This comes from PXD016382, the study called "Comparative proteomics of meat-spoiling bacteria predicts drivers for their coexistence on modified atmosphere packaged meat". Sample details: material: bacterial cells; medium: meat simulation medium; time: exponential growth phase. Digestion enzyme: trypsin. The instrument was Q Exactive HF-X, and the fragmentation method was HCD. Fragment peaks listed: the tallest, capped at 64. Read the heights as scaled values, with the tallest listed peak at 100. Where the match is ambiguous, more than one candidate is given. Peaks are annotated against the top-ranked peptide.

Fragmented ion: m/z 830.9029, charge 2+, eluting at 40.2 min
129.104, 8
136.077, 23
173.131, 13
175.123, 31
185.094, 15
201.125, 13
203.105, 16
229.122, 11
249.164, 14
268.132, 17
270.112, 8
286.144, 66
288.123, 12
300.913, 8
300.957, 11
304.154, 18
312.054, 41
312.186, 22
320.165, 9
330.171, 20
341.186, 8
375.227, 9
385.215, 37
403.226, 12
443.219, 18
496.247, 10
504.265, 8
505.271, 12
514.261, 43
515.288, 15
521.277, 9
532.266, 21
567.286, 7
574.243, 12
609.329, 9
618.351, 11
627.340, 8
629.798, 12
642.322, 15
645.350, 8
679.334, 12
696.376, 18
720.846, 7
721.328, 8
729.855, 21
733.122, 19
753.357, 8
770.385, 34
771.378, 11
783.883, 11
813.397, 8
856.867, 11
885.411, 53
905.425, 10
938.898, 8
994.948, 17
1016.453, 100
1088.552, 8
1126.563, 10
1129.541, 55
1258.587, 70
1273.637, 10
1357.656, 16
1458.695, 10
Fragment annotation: 175.123 -> y1 +R, 312.186 -> y2 +H, 443.219 -> y3 +M, 514.261 -> y4 +A, 642.322 -> y5 +Q, 770.385 -> y6 +Q, 885.411 -> y7 +D, 1016.453 -> y8 +M, 1129.541 -> y9 +I, 1258.587 -> y10 +E, 629.798 -> y10 2+, 1357.656 -> y11 +V, 679.334 -> y11 2+, 1458.695 -> y12 +T, 729.855 -> y12 2+, 203.105 -> b2 +TT, 304.154 -> b3 +T, 403.226 -> b4 +V, 532.266 -> b5 +E, 645.350 -> b6 +I, 753.357 -> y6-NH3, 720.846 -> y12-H2O 2+, 721.328 -> y12-NH3 2+, 771.378 -> y13-H2O 2+, 185.094 -> b2-H2O, 286.144 -> b3-H2O, 385.215 -> b4-H2O, 627.340 -> b6-H2O, 375.227 -> a4, 173.131 -> internal TV-CO, 201.125 -> internal TV, 229.122 -> internal VE, 330.171 -> internal TVE
First choice: TTTVEIMDQQAMHR - 99%
Molecular formula: C67H113N21O24S2 | Calculated monoisotopic mass: 1659.7709 Da | Error: +12.3 ppm | Explained intensity: 68% | Protein match: Bifunctional protein PyrR (pyrR, A0A1D2KVV7) | Position in protein: 2-15 | Measured neutral mass: 1659.791 Da